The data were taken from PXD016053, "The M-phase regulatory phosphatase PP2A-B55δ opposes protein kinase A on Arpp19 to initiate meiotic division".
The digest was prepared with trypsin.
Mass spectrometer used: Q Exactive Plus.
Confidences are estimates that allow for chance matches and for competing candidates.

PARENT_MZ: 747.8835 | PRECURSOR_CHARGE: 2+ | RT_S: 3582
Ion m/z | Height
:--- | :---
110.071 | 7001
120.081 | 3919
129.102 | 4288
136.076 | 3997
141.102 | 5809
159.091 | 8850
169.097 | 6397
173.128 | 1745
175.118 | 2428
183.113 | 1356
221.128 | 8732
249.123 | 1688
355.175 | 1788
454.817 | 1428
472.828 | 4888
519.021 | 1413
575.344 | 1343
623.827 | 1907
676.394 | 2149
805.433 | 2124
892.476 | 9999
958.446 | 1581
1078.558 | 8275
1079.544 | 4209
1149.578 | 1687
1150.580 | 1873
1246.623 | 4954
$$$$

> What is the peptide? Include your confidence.
TFPAWSETSILSR (confident)

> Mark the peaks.
y1+ 175.118
y5+ 575.344
y6+ 676.394
y7+ 805.433
y8+ 892.476
y9+ 1078.558
y10+ 1149.578
y11+ 1246.623
y11++ 623.827
b2+ 249.123
a2+ 221.128
internal-PA-CO 141.102
internal-PA 169.097
internal-PAW 355.175
imm. F 120.081
imm. W 159.091
y10+ isotope 1150.580

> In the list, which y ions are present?
y1, y5, y6, y7, y8, y9, y10 and y11.

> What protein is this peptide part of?
Methylmalonate-semialdehyde/malonate-semialdehyde dehydrogenase [acylating], mitochondrial (aldh6a1.L, Q2VPL8), residues 77 to 89; number of other genes with the same peptide: 1.